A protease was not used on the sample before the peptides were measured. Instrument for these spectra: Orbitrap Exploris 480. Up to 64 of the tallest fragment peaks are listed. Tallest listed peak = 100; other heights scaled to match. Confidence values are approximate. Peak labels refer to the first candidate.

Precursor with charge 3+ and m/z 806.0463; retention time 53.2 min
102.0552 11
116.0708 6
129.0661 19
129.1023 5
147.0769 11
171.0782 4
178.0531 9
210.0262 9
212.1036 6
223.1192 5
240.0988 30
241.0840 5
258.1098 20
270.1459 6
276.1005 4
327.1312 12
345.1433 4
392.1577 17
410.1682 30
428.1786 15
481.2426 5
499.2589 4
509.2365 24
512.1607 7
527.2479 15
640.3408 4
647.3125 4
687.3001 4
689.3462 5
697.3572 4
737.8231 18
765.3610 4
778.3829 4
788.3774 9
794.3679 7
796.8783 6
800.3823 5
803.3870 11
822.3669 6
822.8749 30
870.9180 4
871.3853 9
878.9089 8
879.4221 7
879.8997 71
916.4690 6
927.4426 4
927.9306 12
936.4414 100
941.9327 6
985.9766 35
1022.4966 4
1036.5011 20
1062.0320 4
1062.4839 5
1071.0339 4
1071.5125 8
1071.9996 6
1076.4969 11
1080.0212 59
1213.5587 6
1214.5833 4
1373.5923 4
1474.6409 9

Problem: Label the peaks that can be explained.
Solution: 116.0708 y1 | 276.1005 y2 | 689.3462 y6 | 803.3870 y7 | 916.4690 y8 | 1076.4969 y9 | 1213.5587 y10 | 1373.5923 y11 | 687.3001 y11++ | 1474.6409 y12 | 737.8231 y12++ | 794.3679 y13++ | 822.8749 y14++ | 879.8997 y15++ | 936.4414 y16++ | 985.9766 y17++ | 1036.5011 y18++ | 1080.0212 y19++ | 258.1098 b2 | 345.1433 b3 | 871.3853 y15-NH3++ | 927.4426 y16-H2O++ | 927.9306 y16-NH3++ | 1071.5125 y19-NH3++ | 240.0988 b2-H2O | 241.0840 b2-NH3 | 327.1312 b3-H2O | 428.1786 b4-H2O | 527.2479 b5-H2O | 102.0552 a1

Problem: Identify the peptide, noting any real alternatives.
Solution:
1) EQSTVINGITC(+57.02)HC(+57.02)INGRLSC(+57.02)P: 99%

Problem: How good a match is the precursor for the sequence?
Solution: The theoretical m/z is 806.0437, which gives an error of +3.2 ppm.

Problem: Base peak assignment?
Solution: The peak at m/z 936.4414 comes from y16++, that is, the last 16 residues (INGITCHCINGRLSCP), charge 2+.

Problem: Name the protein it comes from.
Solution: Mucin-6 (MUC6, Q6W4X9), residues 734 to 754.